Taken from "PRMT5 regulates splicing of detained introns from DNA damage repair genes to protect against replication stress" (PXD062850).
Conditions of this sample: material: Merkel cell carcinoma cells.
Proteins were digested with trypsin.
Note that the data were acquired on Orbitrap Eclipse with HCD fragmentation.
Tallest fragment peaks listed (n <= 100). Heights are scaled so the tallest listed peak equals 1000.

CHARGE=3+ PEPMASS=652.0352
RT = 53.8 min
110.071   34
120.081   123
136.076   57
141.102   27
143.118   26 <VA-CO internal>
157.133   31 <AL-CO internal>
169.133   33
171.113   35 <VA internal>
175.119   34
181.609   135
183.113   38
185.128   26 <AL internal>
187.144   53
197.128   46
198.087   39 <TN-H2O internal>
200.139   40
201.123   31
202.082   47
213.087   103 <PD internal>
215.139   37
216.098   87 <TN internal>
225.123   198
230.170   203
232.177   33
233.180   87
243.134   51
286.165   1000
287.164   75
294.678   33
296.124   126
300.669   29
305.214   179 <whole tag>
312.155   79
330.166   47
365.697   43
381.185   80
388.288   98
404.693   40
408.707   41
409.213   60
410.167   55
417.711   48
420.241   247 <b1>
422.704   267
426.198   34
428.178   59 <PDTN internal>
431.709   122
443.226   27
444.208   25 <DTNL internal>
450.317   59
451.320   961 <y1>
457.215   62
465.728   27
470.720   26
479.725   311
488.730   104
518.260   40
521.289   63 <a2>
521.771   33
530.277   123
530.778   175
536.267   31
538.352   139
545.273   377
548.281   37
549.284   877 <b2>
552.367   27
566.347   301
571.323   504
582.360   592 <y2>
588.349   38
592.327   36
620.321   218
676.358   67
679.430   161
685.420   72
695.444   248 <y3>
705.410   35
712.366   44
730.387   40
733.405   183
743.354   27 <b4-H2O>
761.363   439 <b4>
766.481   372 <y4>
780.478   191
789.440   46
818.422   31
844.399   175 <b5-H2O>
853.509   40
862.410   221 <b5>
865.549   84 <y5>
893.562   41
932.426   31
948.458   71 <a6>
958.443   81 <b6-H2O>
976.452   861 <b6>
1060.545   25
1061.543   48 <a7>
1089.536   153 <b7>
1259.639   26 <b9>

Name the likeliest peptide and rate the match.
#1 (+304.21)-DEPDTNLVALMK(+304.21) (99%)

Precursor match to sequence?
Calculated m/z 652.0319 implies an error of +5.1 ppm.

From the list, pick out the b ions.
b1, b2, b4, b5, b6, b7 and b9.

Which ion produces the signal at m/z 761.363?
You are looking at b4 at m/z 761.363, which corresponds to the first 4 residues (DEPD), charge 1+.